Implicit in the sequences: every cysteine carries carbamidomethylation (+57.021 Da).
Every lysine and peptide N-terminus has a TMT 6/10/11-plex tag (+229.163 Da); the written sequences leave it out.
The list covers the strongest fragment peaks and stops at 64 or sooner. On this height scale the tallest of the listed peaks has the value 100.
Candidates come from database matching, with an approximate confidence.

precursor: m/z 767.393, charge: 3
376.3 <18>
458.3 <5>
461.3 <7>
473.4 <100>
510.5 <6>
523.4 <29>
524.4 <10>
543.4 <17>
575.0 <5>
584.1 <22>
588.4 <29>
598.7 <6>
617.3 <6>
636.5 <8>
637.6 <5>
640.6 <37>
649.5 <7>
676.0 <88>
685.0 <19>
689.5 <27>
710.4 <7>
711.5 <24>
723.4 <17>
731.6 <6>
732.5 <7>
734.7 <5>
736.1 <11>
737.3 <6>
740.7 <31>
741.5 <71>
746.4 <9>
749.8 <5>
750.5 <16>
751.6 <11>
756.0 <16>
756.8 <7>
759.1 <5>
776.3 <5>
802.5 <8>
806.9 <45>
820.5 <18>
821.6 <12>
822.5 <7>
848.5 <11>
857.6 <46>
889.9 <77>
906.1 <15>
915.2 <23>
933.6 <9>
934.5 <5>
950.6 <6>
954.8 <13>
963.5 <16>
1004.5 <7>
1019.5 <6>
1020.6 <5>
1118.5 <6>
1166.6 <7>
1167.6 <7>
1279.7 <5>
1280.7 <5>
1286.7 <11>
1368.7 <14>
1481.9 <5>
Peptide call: QGSM[Oxidation]SPDAFLAEANLM[Oxidation]K (0.90)
Elemental formula: C93[13C]8H164N22[15N]2O32S2
Calculated monoisotopic mass: 2299.1594 Da
Intensity explained: 38%
From protein: Tyrosine-protein kinase Lck (LCK, P06239)
Neutral mass: 2299.157 Da
Order taken from the database: Q1-M4, S5-P6, D7-A8
Fragment ions:
676.0 b11²⁺
889.9 b15²⁺
640.6 b10²⁺
740.7 b12²⁺
523.4 y2
584.1 b9²⁺
376.3 y1
750.5 y4
524.4 y2 iso1
933.6 y6-NH3
636.5 y3
1166.6 b9
649.5 b4
732.5 y4-H2O
1004.5 y7-NH3
950.6 y6
1019.5 b8
731.6 b12-H2O²⁺
510.5 b8²⁺
776.3 b13²⁺
734.7 y11²⁺
575.0 b9-H2O²⁺
1279.7 b10
934.5 y6-NH3 iso1

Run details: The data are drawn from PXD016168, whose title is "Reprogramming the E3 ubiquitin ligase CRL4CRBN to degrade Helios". Origin (species): Homo sapiens. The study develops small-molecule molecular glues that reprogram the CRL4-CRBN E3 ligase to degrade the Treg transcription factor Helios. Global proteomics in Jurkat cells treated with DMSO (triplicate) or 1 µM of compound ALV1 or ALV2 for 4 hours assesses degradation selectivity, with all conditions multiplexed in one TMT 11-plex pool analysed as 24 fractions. Sample details: run type: fraction series; strain: Jurkat; material: cells; health: T-cell acute lymphoblastic leukemia cell line; time: 4 hours; tmt channels: vehicle (DMSO) x3, ALV1 1 µM, ALV2 1 µM; fraction: 13. The protein sample was treated with trypsin for digestion. MS instrument: Orbitrap Fusion Lumos | fragmentation: CID. MS2 resolution: low (0.5 m/z tolerance).